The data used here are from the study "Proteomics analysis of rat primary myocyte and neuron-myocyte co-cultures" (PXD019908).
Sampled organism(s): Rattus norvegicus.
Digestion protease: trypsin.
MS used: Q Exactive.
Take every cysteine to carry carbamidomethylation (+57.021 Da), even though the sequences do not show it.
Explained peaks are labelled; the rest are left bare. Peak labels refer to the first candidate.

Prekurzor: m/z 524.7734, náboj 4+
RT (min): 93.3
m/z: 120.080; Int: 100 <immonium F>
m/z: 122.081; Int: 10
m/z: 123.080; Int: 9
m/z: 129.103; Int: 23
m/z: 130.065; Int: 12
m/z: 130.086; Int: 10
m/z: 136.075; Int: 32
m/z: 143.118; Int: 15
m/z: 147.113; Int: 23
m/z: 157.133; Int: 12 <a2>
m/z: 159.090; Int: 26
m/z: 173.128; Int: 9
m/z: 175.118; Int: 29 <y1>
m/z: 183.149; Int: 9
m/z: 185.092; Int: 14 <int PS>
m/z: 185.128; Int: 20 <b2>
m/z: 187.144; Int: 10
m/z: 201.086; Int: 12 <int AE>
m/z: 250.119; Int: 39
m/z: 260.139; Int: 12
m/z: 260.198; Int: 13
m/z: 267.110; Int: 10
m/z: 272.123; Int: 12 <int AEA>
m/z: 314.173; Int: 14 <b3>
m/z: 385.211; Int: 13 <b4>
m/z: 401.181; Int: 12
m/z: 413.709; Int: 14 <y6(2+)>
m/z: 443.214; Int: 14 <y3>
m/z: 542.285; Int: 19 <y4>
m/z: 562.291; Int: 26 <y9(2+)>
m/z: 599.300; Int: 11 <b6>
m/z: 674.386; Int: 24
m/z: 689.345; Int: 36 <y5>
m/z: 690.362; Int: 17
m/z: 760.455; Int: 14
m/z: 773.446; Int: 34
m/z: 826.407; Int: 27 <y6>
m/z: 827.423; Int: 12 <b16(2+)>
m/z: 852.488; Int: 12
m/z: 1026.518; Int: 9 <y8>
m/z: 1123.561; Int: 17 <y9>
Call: LAEAVDFGAVPSLHFVHMR (confident, 99%)
Calculated mass: 2095.0673 Da | Bond coverage: 11 of 18 | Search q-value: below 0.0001 | From protein: G-rich sequence factor 1 (Grsf1, A0A8I6G4I5) | Location: 533-551 | Taxon: Rattus norvegicus | Measured neutral mass: 2095.064 Da | Order taken from the database: L1-A2, V5-D6, F7-V10, S12-L13, H17-M18